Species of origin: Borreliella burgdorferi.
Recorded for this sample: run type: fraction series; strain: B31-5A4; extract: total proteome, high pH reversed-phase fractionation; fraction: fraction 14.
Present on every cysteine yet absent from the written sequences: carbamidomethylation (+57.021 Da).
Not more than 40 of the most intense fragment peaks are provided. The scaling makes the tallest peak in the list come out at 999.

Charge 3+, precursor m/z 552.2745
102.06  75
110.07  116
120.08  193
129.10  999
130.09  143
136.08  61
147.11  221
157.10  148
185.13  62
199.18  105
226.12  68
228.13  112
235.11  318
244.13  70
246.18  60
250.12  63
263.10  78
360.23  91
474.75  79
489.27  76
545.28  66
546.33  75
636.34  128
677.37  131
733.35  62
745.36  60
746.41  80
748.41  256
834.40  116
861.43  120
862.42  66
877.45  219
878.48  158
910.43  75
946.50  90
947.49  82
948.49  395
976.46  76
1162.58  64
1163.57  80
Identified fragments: no assignments
Putative IDs: none found
Observed mass: 1653.802 Da